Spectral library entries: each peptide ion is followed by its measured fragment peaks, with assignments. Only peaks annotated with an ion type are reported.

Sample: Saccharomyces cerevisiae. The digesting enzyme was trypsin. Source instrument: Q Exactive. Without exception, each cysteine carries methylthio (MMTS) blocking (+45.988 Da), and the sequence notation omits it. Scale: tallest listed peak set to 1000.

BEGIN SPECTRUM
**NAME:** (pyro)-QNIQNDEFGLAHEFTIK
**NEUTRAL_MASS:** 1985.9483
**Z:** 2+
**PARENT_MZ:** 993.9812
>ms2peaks
- 147.112   190 = y1
- 311.170   764 = a3
- 339.165   1000 = b3
- 467.224   232 = b4
- 637.349   366 = y5
- 696.290   428 = b6
- 774.411   397 = y6
- 845.449   729 = y7
- 1015.548   393 = y9
- 1162.607   740 = y10
- 1406.682   643 = y12
- 1520.742   664 = y13
END SPECTRUM
Assignment confidence: secure, 99%

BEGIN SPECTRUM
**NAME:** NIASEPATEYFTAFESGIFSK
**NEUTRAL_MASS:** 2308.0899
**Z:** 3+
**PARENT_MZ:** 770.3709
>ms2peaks
- 169.096   63 = internal-PA
- 200.138   1000 = a2
- 228.133   472 = b2
- 234.144   224 = y2
- 249.123   56 = internal-FT
- 252.133   92 = internal-PAT-H2O
- 270.143   73 = internal-PAT
- 277.117   70 = internal-FE
- 282.144   46 = b3-NH3
- 299.170   252 = b3
- 381.213   366 = y3
- 386.202   48 = b4
- 399.186   137 = internal-EPAT
- 494.295   61 = y4
- 497.233   110 = b5-H2O
- 515.242   61 = b5
- 551.317   186 = y5
- 562.249   106 = internal-PATEY
- 638.348   359 = y6
- 709.316   63 = internal-PATEYF
- 749.378   81 = y7-H2O
- 767.390   309 = y7
- 895.417   75 = b9-H2O
- 896.416   85 = b9-H2O M+1
- 913.415   106 = b9
- 914.455   538 = y8
- 985.494   312 = y9
- 1058.475   49 = b10-H2O
- 1076.476   78 = b10
- 1086.543   345 = y10
- 1215.599   47 = y11-H2O
- 1233.608   158 = y11
- 1378.667   57 = y12-H2O
- 1396.666   93 = y12
- 1626.771   51 = y14
END SPECTRUM
Assignment confidence: secure, 99%

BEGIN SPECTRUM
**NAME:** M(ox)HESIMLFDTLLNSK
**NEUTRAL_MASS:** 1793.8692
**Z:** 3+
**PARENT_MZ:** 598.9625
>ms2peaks
- 129.102   1000 = y1-H2O
- 147.112   246 = y1
- 285.101   204 = b2
- 348.187   274 = y3
- 461.270   579 = y4
- 614.256   461 = b5
- 675.403   489 = y6
- 745.296   942 = b6
- 790.428   678 = y7
- 858.385   232 = b7
END SPECTRUM
Assignment confidence: secure, 99%